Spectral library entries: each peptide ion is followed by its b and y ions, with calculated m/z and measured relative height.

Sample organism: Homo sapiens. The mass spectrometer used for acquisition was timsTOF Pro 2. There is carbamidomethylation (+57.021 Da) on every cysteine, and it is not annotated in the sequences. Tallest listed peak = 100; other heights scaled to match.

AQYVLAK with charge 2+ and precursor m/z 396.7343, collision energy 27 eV
218.150	66	y2
331.234	42	y3
363.166	11	b3
430.302	100	y4
593.366	100	y5

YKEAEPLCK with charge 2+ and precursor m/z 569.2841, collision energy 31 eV
292.166	41	b2
307.143	51	y2
420.228	30	y3
421.208	31	b3
492.245	25	b4
517.280	50	y4
621.288	35	b5
646.323	36	y5
717.360	28	y6
718.341	33	b6
831.425	69	b7
846.403	100	y7
974.498	26	y8
991.455	27	b8

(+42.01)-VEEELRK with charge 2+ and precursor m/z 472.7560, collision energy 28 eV
271.129	22	b2
303.214	22	y2
400.171	20	b3
416.298	30	y3
545.341	46	y4
674.383	100	y5
798.399	26	b6

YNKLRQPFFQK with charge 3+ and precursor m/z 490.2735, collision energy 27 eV
402.230	13	b6++
422.240	44	y3
524.290	40	b8++
532.306	47	y8++
569.308	33	y4
596.353	83	y9++
597.825	62	b9++
653.375	100	y10++
661.854	23	b10++
666.361	39	y5
803.452	26	b6
950.521	11	y7
1063.605	28	y8
1194.642	13	b9

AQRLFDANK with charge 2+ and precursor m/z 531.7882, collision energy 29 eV
261.156	30	y2
332.193	42	y3
447.220	17	y4
469.288	6	b4
594.288	20	y5
616.357	39	b5
707.372	17	y6
731.383	100	b6
802.421	27	b7
863.473	18	y7
916.464	35	b8

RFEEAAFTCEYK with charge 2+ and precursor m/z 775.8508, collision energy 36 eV
304.177	63	b2
310.176	96	y2
439.219	78	y3
562.262	76	b4
599.249	58	y4
633.299	77	b5
704.336	100	b6
851.405	64	b7
918.403	46	y7
952.452	20	b8
1241.526	33	b10
1404.589	41	b11

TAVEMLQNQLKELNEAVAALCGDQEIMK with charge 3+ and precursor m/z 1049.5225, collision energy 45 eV
391.237	59	y3
401.203	76	b4
490.712	87	y8++
532.244	89	b5
582.773	70	y10++
618.292	79	y11++
645.328	33	b6
648.339	96	y5
667.826	71	y12++
693.358	59	b12++
703.344	64	y13++
749.900	71	b13++
763.365	46	y6
773.386	28	b7
806.922	89	b14++
820.387	74	y7
871.443	100	b15++
906.962	53	b16++
956.496	99	b17++
980.418	98	y8
992.014	79	b18++
1009.998	56	y18++
1027.533	70	b19++
1066.540	41	y19++
1084.075	71	b20++
1093.502	66	y9
1128.572	61	b10
1130.569	45	y20++
1164.539	64	y10
1187.591	59	y21++
1235.576	32	y11
1250.115	85	b23++
1251.620	23	y22++
1308.162	79	y23++
1334.644	55	y12
1378.665	42	b25++
1385.709	34	b12
1405.681	44	y13
1435.207	46	b26++
1438.204	6	y25++

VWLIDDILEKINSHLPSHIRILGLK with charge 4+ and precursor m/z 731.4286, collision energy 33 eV
286.155	71	b2
317.218	100	y3
399.239	45	b3
812.572	31	y7
855.461	61	b7
1206.192	64	y21++

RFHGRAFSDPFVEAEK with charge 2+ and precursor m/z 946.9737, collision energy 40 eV
654.358	86	b5
722.372	86	y6
819.425	100	y7
934.452	79	y8
1021.484	92	y9
1074.523	49	b9
1239.589	45	y11